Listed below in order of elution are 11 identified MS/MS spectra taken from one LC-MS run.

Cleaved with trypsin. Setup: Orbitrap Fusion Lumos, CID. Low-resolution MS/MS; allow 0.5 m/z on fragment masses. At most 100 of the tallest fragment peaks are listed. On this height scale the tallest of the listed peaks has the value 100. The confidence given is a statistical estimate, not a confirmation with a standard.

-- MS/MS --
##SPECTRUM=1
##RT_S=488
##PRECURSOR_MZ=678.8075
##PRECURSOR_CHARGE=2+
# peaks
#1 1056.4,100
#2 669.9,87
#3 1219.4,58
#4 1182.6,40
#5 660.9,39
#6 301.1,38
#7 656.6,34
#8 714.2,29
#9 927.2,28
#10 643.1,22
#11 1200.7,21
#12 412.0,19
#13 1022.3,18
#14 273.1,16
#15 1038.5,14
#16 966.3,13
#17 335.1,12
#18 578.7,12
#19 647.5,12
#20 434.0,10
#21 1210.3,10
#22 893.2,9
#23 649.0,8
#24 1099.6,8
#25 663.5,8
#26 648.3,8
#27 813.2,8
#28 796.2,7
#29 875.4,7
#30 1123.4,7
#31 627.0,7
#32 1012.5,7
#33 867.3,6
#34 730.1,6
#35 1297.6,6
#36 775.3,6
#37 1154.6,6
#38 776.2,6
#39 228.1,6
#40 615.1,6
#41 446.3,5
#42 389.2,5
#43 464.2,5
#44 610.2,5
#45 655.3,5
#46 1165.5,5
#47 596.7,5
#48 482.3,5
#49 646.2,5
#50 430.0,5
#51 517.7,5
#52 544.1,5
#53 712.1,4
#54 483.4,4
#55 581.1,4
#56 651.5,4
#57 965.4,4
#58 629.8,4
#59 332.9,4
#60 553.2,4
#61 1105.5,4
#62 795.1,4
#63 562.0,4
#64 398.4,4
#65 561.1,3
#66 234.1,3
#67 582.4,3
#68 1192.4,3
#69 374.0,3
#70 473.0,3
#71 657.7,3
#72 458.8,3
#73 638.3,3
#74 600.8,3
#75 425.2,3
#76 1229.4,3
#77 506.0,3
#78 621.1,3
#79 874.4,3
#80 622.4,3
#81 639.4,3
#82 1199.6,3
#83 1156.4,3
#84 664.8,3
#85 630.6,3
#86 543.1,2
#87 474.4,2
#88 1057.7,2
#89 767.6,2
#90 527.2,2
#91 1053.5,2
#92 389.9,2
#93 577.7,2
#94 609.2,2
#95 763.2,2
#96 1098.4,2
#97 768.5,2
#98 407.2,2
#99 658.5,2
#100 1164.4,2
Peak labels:
- 234.1: y2 +SK
- 335.1: y3 +T
- 464.2: y4 +E
- 714.2: y6 +SY
- 813.2: y7 +V
- 927.2: y8 +N
- 1056.4: y9 +E
- 1219.4: y10 +Y
- 301.1: b2 +HY
- 430.0: b3 +E
- 544.1: b4 +N
- 643.1: b5 +V
- 730.1: b6 +S
- 893.2: b7 +Y
- 1022.3: b8 +E
- 1123.4: b9 +T
- 1210.3: b10 +S
- 609.2: y5-H2O
- 412.0: b3-H2O
- 527.2: b4-NH3
- 712.1: b6-H2O
- 1192.4: b10-H2O
- 273.1: a2
- 615.1: a5
- 669.9: precursor-H2O(2+)
Sequence: HYENVSYETSK, 0.99

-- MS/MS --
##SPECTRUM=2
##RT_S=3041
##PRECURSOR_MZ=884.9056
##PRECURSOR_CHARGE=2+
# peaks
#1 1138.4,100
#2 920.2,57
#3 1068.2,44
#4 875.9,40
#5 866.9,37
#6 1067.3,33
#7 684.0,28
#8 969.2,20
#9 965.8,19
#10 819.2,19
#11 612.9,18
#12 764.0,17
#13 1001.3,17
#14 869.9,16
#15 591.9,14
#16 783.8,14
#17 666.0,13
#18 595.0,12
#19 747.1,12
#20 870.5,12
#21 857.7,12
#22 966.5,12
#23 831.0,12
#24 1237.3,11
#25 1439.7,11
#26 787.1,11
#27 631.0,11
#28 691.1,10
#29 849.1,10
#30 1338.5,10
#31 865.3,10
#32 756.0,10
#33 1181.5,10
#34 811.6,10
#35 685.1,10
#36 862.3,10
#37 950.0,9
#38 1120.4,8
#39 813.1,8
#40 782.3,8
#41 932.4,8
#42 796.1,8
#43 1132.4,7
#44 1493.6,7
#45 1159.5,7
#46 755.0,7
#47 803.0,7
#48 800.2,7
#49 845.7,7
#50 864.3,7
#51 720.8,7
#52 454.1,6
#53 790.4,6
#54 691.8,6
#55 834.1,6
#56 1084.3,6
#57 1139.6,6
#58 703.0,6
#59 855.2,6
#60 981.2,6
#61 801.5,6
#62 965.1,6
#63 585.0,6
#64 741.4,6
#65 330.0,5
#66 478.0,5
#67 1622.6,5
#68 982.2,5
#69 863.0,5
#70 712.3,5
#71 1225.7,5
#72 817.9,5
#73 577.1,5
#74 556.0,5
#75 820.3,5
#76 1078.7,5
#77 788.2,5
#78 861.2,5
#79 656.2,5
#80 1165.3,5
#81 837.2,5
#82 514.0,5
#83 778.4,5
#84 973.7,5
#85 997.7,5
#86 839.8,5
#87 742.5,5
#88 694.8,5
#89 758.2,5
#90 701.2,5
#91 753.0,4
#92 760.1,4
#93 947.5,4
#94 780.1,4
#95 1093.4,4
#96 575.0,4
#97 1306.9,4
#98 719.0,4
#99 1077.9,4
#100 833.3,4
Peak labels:
- 478.0: y4
- 591.9: y5 +N
- 691.1: y6 +V
- 819.2: y7 +Q
- 920.2: y8 +T
- 1067.3: y9 +F
- 1138.4: y10 +A
- 1237.3: y11 +V
- 1338.5: y12 +T
- 1439.7: y13 +T
- 330.0: b2 +TC(nem)
- 631.0: b5 +TTV
- 849.1: b7 +AF
- 950.0: b8 +T
- 1622.6: b14
- 575.0: y5-NH3
- 1120.4: y10-H2O
- 514.0: b4-H2O
- 612.9: b5-H2O
- 684.0: b6-H2O
- 932.4: b8-H2O
- 1159.5: b10-H2O
- 875.9: precursor-H2O(2+)
- 685.1: b6-H2O M+1
- 820.3: y7 M+1
- 1139.6: y10 M+1
Sequence: TC(nem)TTVAFTQVNSEDK, 0.99

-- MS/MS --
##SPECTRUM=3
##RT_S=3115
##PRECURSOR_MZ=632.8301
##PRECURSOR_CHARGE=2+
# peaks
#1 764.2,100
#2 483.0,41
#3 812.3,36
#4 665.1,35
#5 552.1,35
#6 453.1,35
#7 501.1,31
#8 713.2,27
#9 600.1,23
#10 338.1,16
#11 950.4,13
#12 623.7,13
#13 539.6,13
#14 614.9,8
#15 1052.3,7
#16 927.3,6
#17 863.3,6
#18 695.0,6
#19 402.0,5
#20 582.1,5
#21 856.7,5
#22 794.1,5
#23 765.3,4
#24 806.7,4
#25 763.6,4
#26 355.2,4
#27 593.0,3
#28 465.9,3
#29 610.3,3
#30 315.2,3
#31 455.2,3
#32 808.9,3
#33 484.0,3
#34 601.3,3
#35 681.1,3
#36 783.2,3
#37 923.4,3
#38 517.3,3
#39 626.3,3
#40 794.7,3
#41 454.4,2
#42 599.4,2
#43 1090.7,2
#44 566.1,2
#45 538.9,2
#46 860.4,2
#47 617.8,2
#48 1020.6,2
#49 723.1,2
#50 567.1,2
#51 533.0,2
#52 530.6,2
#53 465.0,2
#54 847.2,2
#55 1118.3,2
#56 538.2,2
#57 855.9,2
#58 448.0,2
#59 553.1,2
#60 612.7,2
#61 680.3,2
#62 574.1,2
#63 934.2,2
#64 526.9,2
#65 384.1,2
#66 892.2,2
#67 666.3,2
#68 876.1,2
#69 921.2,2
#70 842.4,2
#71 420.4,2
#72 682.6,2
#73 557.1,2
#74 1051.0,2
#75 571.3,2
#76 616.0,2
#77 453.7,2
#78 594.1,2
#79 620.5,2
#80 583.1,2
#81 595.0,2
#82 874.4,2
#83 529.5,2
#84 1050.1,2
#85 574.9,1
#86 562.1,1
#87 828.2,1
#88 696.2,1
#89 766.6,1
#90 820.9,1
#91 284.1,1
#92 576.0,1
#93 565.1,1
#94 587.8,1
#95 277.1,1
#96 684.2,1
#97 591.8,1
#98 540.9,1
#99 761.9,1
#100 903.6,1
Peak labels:
- 338.1: y2 +YR
- 453.1: y3 +D
- 552.1: y4 +V
- 665.1: y5 +L
- 764.2: y6 +V
- 863.3: y7 +V
- 950.4: y8 +S
- 539.6: y9(2+) +Q
- 402.0: b4
- 501.1: b5 +V
- 600.1: b6 +V
- 713.2: b7 +L
- 812.3: b8 +V
- 927.3: b9 +D
- 483.0: b5-H2O
- 582.1: b6-H2O
- 623.7: precursor-H2O(2+)
- 553.1: y4 M+1
- 666.3: y5 M+1
- 765.3: y6 M+1
Sequence: DAQSVVLVDYR, 0.99

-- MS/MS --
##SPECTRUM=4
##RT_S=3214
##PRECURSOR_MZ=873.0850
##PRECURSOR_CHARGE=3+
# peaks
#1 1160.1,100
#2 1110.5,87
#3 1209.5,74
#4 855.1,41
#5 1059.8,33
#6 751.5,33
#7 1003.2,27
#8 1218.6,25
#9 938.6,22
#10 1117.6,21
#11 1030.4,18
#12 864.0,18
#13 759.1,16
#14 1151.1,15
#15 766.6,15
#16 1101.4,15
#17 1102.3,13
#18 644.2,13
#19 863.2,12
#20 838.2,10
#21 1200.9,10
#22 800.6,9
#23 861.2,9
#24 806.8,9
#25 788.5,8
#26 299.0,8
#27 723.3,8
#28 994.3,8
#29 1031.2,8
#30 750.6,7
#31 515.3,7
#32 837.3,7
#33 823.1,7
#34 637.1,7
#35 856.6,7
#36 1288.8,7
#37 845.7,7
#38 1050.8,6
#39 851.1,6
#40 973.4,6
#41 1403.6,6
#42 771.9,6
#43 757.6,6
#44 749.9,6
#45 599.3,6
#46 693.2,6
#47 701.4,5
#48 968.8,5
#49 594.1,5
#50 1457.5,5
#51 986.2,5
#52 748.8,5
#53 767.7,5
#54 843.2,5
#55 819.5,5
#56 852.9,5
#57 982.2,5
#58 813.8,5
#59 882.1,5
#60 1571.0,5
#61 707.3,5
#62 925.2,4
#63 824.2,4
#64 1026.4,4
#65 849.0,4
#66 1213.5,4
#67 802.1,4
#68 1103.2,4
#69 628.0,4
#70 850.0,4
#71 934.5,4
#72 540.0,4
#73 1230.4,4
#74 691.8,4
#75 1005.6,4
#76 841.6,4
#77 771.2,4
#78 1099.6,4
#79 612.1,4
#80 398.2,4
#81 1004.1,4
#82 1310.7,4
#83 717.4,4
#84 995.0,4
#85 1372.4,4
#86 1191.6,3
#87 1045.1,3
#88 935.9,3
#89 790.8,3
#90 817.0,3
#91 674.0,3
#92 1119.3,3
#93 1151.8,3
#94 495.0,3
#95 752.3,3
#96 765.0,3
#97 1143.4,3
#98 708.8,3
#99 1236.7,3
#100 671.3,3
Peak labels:
- 882.1: y15(2+)
- 938.6: y16(2+) +N
- 1003.2: y17(2+) +E
- 1059.8: y18(2+) +I
- 1110.5: y19(2+) +T
- 1160.1: y20(2+) +V
- 1209.5: y21(2+) +V
- 806.8: y21(3+)
- 398.2: b4
- 644.2: b12(2+)
- 934.5: b17(2+)
- 1151.1: y20-H2O(2+)
- 838.2: y14(2+) or b8-NH3
- 1200.9: y21-H2O(2+) or y21-NH3(2+)
Sequence: AQVVTIENSVMDHNNNTIQNGYR, 0.99

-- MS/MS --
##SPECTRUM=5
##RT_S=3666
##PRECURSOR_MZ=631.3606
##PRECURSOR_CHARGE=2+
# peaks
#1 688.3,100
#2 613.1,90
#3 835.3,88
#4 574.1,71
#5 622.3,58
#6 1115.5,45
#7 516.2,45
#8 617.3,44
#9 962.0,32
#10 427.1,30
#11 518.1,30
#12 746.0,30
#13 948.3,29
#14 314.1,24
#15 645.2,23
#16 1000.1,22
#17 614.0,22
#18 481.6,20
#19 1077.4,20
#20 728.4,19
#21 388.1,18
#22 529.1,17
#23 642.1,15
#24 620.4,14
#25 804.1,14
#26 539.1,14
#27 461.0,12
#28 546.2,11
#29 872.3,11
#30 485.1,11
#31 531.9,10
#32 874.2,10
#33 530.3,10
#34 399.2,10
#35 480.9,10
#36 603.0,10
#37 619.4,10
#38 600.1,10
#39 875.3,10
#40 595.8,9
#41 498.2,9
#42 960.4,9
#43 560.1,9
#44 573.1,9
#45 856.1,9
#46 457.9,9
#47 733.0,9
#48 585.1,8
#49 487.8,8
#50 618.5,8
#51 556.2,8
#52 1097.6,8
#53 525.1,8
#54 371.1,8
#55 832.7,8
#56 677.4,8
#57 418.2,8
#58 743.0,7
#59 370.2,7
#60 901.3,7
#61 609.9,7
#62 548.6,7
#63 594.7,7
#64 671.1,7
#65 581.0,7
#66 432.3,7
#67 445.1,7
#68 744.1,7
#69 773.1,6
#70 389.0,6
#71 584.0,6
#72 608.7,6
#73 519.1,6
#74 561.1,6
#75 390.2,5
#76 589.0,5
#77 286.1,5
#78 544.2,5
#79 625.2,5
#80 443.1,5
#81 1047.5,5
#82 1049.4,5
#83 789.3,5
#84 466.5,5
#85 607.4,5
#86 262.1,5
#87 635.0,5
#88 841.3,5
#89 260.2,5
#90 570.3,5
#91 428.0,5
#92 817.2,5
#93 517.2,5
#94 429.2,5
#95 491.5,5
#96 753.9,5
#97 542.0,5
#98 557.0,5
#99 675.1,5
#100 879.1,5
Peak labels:
- 388.1: y3 +QLK
- 516.2: y4 +Q
- 617.3: y5 +T
- 688.3: y6 +A
- 835.3: y7 +F
- 948.3: y8 +L
- 1077.4: y9 +E
- 539.1: y9(2+)
- 314.1: b3 +LAE
- 427.1: b4 +L
- 574.1: b5 +F
- 645.2: b6 +A
- 1115.5: b10
- 370.2: y3-H2O
- 371.1: y3-NH3
- 498.2: y4-H2O
- 556.2: b5-H2O
- 286.1: a3
- 622.3: precursor-H2O(2+)
- 389.0: y3 M+1
- 428.0: b4 M+1
- 517.2: y4 M+1
- 618.5: y5 M+1
Sequence: LAELFATQQLK, 0.99

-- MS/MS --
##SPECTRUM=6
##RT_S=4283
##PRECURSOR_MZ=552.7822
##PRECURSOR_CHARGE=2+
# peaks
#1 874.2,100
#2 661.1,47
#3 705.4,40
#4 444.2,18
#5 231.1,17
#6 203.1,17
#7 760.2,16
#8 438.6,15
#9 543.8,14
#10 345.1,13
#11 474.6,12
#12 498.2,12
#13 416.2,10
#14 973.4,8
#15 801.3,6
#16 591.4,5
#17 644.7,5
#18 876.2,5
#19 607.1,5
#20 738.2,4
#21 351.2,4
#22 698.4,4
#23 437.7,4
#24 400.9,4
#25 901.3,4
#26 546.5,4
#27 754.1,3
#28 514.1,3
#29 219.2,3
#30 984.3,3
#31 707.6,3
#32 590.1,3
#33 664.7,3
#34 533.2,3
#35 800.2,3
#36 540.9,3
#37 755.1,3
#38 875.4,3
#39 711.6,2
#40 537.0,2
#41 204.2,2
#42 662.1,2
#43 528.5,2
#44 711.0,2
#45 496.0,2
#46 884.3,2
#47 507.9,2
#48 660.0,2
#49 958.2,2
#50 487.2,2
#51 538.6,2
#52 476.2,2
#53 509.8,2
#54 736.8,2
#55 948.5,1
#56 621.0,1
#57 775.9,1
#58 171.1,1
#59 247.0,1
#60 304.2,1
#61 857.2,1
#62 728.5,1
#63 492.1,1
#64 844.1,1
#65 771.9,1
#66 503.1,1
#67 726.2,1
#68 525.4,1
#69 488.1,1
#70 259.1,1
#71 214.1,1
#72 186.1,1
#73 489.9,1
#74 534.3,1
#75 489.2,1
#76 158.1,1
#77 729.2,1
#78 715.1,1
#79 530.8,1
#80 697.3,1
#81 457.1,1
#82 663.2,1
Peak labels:
- 351.2: y3 +FGK
- 498.2: y4 +F
- 661.1: y5 +Y
- 760.2: y6 +V
- 874.2: y7 +N
- 437.7: y7(2+)
- 973.4: y8 +V
- 231.1: b2 +MV
- 345.1: b3 +N
- 444.2: b4 +V
- 607.1: b5 +Y
- 754.1: b6 +F
- 901.3: b7 +F
- 590.1: b5-NH3
- 884.3: b7-NH3
- 203.1: a2
- 416.2: a4
- 543.8: precursor-H2O(2+)
- 662.1: y5 M+1
- 875.4: y7 M+1
Sequence: MVNVYFFGK, 0.99

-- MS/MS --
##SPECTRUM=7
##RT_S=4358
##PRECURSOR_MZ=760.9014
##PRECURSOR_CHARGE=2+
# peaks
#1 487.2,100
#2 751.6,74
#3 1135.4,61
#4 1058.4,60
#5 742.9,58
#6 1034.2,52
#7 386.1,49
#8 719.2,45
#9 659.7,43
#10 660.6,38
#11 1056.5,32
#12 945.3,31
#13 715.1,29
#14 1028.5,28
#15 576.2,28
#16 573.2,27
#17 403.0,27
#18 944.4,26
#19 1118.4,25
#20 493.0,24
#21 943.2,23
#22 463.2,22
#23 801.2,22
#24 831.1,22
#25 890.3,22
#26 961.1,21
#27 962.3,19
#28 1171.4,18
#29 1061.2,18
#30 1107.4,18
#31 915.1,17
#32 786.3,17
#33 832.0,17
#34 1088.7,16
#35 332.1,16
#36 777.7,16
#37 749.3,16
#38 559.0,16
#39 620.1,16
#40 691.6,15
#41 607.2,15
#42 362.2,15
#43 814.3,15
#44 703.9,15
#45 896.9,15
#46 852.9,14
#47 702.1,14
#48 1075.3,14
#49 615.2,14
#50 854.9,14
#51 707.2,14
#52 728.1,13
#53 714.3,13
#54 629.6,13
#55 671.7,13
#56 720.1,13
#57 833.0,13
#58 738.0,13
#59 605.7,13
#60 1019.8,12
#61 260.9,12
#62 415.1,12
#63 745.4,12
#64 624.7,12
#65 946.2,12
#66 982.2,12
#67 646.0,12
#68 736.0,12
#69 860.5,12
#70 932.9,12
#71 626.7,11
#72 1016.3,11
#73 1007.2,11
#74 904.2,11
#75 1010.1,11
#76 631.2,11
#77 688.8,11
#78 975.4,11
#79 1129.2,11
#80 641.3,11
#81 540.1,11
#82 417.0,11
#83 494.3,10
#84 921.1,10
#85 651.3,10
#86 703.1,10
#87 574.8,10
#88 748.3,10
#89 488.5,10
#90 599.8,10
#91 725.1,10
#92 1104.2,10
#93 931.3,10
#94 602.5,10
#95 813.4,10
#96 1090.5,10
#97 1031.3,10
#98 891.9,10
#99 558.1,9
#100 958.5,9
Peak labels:
- 573.2: y5
- 945.3: y8 +NEE
- 1058.4: y9 +I
- 1171.4: y10 +I
- 659.7: y11(2+) +F
- 463.2: b4
- 576.2: b5 +I
- 801.2: b7-H2O
- 931.3: b8-NH3
- 751.6: precursor-H2O(2+)
- 946.2: y8 M+1
Sequence: TTFIINEEGVIER, 0.99

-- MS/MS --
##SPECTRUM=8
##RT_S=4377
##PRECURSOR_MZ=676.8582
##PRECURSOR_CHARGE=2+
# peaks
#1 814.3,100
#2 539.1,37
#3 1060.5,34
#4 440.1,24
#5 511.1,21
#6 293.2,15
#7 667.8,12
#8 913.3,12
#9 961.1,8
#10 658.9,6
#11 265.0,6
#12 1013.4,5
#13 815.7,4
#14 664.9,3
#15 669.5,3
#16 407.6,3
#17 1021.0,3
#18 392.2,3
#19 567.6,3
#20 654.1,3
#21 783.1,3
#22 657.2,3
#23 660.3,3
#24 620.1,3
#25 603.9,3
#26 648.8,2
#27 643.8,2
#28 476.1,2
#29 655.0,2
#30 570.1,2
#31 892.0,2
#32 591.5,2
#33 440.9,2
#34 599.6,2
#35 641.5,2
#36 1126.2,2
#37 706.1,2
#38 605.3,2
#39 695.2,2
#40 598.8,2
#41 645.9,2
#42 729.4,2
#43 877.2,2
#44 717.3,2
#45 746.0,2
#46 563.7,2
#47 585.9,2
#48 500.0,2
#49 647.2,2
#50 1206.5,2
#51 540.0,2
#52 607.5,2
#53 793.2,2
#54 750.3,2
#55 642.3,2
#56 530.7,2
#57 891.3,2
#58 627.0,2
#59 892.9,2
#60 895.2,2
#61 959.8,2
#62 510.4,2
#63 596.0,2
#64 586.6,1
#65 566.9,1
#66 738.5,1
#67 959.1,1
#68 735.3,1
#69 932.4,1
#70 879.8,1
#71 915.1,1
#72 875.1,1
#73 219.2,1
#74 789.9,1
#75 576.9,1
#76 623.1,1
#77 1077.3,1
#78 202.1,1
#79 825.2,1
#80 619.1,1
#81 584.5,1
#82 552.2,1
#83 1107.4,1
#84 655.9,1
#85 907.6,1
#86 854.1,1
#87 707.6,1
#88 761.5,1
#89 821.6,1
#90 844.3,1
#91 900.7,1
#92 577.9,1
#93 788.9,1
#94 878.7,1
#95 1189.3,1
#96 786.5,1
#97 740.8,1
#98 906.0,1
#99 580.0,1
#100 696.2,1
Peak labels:
- 476.1: y4
- 814.3: y7 +PIQ
- 407.6: y7(2+)
- 913.3: y8 +V
- 1060.5: y9 +F
- 293.2: b2 +YE
- 440.1: b3 +F
- 539.1: b4 +V
- 265.0: a2
- 511.1: a4
- 667.8: precursor-H2O(2+)
- 540.0: b4 M+1
Sequence: YEFVPIQSIEK, 0.99

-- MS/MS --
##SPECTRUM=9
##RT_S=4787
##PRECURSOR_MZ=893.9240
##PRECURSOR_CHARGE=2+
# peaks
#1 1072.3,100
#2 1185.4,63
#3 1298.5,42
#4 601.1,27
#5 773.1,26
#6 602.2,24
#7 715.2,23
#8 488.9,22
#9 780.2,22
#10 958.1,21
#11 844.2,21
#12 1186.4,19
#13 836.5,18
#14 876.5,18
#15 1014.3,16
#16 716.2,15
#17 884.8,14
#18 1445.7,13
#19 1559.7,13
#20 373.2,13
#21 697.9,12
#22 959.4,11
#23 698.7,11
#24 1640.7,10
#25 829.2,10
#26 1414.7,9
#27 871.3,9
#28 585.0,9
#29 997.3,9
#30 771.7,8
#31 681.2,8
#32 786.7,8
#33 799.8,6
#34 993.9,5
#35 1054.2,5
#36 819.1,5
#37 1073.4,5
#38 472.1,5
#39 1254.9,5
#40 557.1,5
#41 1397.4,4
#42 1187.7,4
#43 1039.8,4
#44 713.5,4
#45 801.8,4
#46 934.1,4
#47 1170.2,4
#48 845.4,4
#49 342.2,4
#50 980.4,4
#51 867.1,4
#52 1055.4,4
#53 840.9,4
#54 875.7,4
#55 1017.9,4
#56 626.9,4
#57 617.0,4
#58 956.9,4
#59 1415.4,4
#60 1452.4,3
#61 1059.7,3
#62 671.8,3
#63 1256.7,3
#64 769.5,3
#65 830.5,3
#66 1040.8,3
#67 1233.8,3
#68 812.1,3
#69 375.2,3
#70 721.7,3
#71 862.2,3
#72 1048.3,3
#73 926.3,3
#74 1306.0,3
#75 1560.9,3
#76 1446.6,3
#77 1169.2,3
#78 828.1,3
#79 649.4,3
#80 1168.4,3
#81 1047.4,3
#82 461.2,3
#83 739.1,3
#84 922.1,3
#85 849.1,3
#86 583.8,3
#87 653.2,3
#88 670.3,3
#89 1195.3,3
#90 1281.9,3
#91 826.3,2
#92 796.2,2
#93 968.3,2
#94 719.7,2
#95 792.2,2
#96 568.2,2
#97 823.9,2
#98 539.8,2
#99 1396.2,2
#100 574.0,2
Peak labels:
- 373.2: y3 +PEK
- 601.1: y4 +C(nem)
- 773.1: y6 +GD
- 844.2: y7 +A
- 958.1: y8 +N
- 1072.3: y9 +N
- 1185.4: y10 +I
- 1298.5: y11 +L
- 1445.7: y12 +F
- 1559.7: y13 +N
- 780.2: y13(2+)
- 342.2: b3 +NIN
- 488.9: b4 +F
- 715.2: b6 +LI
- 829.2: b7 +N
- 1014.3: b9 +NA
- 1414.7: b12 +GDC(nem)
- 1640.7: b14 +PE
- 826.3: y7-H2O
- 472.1: b4-NH3
- 585.0: b5-NH3
- 926.3: b8-NH3
- 997.3: b9-NH3
- 461.2: a4
- 884.8: precursor-H2O(2+)
- 1073.4: y9 M+1
- 1446.6: y12 M+1
Sequence: NINFLINNAGDC(nem)PEK, 0.99

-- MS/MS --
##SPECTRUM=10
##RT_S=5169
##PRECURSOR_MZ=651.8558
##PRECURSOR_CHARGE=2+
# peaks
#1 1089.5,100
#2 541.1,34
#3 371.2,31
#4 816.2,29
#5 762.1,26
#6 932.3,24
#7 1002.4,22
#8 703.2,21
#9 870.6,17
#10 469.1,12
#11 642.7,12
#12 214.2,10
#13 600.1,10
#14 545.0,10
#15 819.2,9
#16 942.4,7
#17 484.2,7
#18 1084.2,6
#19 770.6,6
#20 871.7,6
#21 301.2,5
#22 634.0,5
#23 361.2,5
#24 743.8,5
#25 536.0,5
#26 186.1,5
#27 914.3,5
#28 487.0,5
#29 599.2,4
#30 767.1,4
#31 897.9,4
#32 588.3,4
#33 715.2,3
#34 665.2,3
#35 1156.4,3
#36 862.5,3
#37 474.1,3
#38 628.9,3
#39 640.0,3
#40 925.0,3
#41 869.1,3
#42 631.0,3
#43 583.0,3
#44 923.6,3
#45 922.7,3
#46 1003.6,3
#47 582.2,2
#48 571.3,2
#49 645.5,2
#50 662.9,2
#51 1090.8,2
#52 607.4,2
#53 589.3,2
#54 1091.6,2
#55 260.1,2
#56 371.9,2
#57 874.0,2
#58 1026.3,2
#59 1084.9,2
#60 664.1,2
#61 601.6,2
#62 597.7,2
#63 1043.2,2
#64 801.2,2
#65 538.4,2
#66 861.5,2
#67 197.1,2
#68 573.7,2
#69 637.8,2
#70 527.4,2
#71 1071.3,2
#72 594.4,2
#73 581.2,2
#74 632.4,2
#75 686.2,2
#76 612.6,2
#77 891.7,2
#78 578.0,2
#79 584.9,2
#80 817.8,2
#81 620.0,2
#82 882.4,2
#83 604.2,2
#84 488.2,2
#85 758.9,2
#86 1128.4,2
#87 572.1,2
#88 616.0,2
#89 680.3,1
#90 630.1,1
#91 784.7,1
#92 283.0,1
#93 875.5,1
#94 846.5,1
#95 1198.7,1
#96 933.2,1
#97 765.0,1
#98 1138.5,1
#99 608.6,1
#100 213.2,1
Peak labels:
- 371.2: y3 +PVR
- 484.2: y4 +L
- 541.1: y5 +G
- 536.0: b5
- 762.1: b7 +LI
- 819.2: b8 +G
- 932.3: b9 +L
- 631.0: b6-H2O
- 914.3: b9-H2O
- 642.7: precursor-H2O(2+)
- 933.2: b9 M+1
Sequence: FADSDLIGLPVR, 0.98

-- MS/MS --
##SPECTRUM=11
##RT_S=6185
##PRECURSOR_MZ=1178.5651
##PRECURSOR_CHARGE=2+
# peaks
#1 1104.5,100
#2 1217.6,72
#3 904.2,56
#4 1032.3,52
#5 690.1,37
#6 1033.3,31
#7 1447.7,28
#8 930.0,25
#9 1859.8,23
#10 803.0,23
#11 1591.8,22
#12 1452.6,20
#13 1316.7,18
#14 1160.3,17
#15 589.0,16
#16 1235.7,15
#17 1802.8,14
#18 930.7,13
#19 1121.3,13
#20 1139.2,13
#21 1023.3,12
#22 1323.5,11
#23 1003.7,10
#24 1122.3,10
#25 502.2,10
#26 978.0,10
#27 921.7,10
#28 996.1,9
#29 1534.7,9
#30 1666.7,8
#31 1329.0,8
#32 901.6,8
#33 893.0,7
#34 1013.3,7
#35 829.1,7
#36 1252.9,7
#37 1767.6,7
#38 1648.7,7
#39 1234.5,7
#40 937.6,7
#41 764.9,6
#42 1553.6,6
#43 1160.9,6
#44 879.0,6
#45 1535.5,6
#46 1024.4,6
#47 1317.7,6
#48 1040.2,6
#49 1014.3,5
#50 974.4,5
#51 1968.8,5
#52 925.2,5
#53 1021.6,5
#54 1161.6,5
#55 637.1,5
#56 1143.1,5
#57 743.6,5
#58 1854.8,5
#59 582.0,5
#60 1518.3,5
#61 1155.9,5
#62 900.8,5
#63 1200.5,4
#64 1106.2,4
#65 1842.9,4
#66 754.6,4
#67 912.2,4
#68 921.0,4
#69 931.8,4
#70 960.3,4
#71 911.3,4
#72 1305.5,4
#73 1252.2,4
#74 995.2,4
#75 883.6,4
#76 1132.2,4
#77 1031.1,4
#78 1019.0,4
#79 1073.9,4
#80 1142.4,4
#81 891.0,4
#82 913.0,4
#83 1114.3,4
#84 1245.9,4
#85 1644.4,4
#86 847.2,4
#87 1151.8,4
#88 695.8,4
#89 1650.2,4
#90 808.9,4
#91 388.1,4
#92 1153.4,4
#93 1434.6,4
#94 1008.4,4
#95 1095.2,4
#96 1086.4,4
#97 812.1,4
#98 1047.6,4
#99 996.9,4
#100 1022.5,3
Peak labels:
- 388.1: y3 +VNR
- 502.2: y4 +N
- 589.0: y5 +S
- 690.1: y6 +T
- 803.0: y7 +L
- 904.2: y8 +T
- 1104.5: y10 +AE
- 1217.6: y11 +I
- 1316.7: y12 +V
- 1447.7: y13 +M
- 1534.7: y14 +S
- 1591.8: y15 +G
- 1802.8: y17 +PN
- 1859.8: y18 +G
- 930.7: y18(2+)
- 1003.7: y19(2+) +F
- 1032.3: y20(2+) +G
- 1040.2: b10
- 1139.2: b11 +V
- 1323.5: b13 +IA
- 1452.6: b14 +E
- 1553.6: b15 +T
- 1666.7: b16 +L
- 1767.6: b17 +T
- 1854.8: b18 +S
- 1968.8: b19 +N
- 1086.4: y10-H2O
- 1200.5: y11-NH3
- 1023.3: b10-NH3
- 1121.3: b11-H2O
- 1234.5: b12-H2O
- 1305.5: b13-H2O
- 1434.6: b14-H2O
- 1648.7: b16-H2O
- 1024.4: b10-NH3 M+1
- 1122.3: b11-H2O M+1
- 1317.7: y12 M+1
Sequence: YEGFGPNGSMVIAETLTSNVNR, 0.99